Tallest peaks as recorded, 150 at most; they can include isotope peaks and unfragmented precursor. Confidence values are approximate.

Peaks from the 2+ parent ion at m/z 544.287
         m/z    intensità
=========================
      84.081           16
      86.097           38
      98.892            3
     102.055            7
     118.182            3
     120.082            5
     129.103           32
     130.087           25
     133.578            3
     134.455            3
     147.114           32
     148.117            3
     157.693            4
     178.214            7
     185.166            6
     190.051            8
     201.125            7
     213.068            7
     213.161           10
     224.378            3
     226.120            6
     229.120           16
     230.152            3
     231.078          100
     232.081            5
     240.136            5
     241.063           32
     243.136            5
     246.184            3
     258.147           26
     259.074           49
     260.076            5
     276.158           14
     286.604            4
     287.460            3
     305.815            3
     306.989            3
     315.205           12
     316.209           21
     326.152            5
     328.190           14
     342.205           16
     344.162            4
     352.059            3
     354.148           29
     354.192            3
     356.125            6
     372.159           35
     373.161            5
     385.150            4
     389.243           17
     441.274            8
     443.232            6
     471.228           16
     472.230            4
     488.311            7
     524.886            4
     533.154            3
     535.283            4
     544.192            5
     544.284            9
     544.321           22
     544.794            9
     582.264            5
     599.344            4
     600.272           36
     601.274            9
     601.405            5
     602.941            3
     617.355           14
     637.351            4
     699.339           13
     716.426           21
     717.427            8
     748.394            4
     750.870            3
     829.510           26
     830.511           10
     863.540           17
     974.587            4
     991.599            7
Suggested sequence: not identified
Observed mass: 1086.559 Da

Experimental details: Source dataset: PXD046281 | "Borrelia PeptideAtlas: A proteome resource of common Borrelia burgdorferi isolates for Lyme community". Sampled organism(s): Borreliella burgdorferi. Sample details: run type: fraction series; strain: B31-5A4; extract: total proteome, high pH reversed-phase fractionation; fraction: fraction 4.